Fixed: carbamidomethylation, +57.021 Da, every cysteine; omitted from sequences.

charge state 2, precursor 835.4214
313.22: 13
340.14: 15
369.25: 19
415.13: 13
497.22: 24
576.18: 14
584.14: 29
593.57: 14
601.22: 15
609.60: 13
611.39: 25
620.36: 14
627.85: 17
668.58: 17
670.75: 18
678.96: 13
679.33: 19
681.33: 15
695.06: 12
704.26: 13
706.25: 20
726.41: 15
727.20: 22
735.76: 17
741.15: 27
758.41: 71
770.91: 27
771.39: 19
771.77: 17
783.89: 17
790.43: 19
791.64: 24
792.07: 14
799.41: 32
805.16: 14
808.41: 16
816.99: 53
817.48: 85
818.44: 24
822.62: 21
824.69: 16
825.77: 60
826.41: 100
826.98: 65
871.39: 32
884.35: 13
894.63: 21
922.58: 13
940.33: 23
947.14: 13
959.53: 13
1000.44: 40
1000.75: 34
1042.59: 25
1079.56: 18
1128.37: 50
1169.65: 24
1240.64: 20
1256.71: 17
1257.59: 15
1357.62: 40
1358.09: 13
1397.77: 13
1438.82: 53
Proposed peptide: GAAITQQEIFNQHGR 99%
Mods: none
Theoretical neutral mass: 1668.8332 Da
Precursor mass error: -3.0 ppm
Matched intensity: 37%
Cleavages seen: 10 of 14
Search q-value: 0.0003
Source protein: cysteine--tRNA ligase (AB1Y20_019491, A0AB34JUA8)
Protein positions: 234-248
Taxon: Prymnesium parvum
Explained peaks: 313.22 -> b4; 369.25 -> y3; 497.22 -> y4; 611.39 -> y5; 679.33 -> y11^2+; 758.41 -> y6; 771.39 -> y13^2+ or a8; 799.41 -> b8; 826.41 -> parent-H2O^2+; 871.39 -> y7; 1000.44 -> y8; 1042.59 -> b10-NH3; 1128.37 -> y9; 1256.71 -> y10; 1257.59 -> y10 13C; 1357.62 -> y11; 1438.82 -> b13

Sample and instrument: The origin of the sample is Prymnesium parvum. Recorded for this sample: strain: 12B1; material: lyophilized cell pellet; extract: tryptic peptides (urea/SDS lysate). Protein cleavage by trypsin. Note that the data were acquired on Orbitrap Fusion with CID fragmentation. MS2 resolution: low (0.5 m/z tolerance).